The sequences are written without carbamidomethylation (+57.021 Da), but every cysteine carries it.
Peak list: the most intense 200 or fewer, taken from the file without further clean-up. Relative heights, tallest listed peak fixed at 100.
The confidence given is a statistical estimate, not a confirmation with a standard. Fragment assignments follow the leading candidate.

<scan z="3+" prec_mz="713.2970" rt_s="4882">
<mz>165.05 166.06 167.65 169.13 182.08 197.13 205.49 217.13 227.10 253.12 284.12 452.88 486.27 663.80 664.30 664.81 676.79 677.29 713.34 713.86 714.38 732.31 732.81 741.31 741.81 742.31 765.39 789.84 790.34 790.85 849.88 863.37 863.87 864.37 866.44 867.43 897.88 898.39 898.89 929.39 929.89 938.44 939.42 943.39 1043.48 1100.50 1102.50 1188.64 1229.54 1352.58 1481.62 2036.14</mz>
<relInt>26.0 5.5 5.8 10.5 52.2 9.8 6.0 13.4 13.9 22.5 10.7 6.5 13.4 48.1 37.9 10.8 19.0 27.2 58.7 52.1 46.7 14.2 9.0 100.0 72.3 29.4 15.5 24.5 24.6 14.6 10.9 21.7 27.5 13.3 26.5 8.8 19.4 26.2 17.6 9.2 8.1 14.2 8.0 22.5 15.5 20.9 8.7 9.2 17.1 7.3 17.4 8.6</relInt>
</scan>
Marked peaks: 182.08 -> y1; 227.10 -> internal EP; 253.12 -> y2; 676.79 -> b12(2+); 677.29 -> b12(2+)+i; 732.31 -> b13-H2O(2+); 732.81 -> b13-H2O(2+)+i; 741.31 -> b13(2+); 741.81 -> b13(2+)+i; 742.31 -> b13(2+)+2i; 789.84 -> b14(2+); 790.34 -> b14(2+)+i; 863.37 -> b15(2+); 863.87 -> b15(2+)+i; 864.37 -> b15(2+)+2i; 938.44 -> b8; 943.39 -> b16(2+); 1352.58 -> b12; 1481.62 -> b13
Sequences that fit:
  TGEEEVRHPSDDEPFCAY (prob. 90%)
Elemental formula: C90H128N24O35S
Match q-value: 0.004
Protein's organism: Aquifex aeolicus
Precursor neutral mass: 2136.869 Da
Specificity: one end was not made by the enzyme

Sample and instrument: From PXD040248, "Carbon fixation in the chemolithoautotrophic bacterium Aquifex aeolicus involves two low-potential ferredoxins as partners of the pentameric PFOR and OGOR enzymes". Organism: Aquifex aeolicus. The sample: strain: VF5; material: cells; medium: SME mineral medium with H2/CO2 and thiosulfate; time: late exponential phase; extract: soluble fraction. Enzyme: trypsin. Instrument: Q Exactive; fragmentation: HCD.